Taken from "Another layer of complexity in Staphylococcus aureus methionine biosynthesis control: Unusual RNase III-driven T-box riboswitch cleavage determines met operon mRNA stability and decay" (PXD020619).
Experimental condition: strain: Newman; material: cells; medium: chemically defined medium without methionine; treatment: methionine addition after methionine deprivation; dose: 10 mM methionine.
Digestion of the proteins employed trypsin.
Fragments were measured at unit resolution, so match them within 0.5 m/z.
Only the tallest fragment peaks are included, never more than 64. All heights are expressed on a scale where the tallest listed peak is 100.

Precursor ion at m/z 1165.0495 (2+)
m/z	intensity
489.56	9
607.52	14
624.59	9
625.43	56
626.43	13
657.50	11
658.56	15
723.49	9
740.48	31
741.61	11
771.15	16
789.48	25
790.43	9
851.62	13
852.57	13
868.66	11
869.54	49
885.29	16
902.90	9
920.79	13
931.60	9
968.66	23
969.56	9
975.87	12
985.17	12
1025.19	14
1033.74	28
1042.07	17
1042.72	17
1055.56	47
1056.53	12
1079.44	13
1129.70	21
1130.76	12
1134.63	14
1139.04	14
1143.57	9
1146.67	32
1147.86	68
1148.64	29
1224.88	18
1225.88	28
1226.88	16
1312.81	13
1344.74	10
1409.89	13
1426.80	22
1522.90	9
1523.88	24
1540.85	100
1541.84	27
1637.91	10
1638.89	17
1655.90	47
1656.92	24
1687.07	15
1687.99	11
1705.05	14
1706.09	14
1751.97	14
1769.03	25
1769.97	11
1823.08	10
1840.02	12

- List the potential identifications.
  FVNEALDNNEQSVEDYK(+8.01)NGK(+8.01)
Confidence: 99%

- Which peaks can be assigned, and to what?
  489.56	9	n/a
607.52	14	y5-H2O
624.59	9	n/a
625.43	56	y5
626.43	13	y5 13C
657.50	11	b6-NH3
658.56	15	n/a
723.49	9	y6-NH3
740.48	31	y6
741.61	11	y6 13C
771.15	16	y13²⁺
789.48	25	b7
790.43	9	b7 13C
851.62	13	y7-H2O
852.57	13	n/a
868.66	11	n/a
869.54	49	y7
885.29	16	y15²⁺
902.90	9	n/a
920.79	13	y16²⁺
931.60	9	n/a
968.66	23	y8
969.56	9	y8 13C
975.87	12	n/a
985.17	12	y17²⁺
1025.19	14	n/a
1033.74	28	n/a
1042.07	17	y18²⁺
1042.72	17	n/a
1055.56	47	y9
1056.53	12	y9 13C
1079.44	13	n/a
1129.70	21	n/a
1130.76	12	n/a
1134.63	14	n/a
1139.04	14	n/a
1143.57	9	n/a
1146.67	32	b10
1147.86	68	n/a
1148.64	29	n/a
1224.88	18	n/a
1225.88	28	n/a
1226.88	16	n/a
1312.81	13	y11
1344.74	10	b12-NH3
1409.89	13	n/a
1426.80	22	y12
1522.90	9	n/a
1523.88	24	n/a
1540.85	100	y13
1541.84	27	y13 13C
1637.91	10	n/a
1638.89	17	n/a
1655.90	47	y14
1656.92	24	y14 13C
1687.07	15	n/a
1687.99	11	n/a
1705.05	14	n/a
1706.09	14	n/a
1751.97	14	y15-NH3
1769.03	25	y15
1769.97	11	y15 13C
1823.08	10	n/a
1840.02	12	y16

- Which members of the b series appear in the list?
  b7 and b10.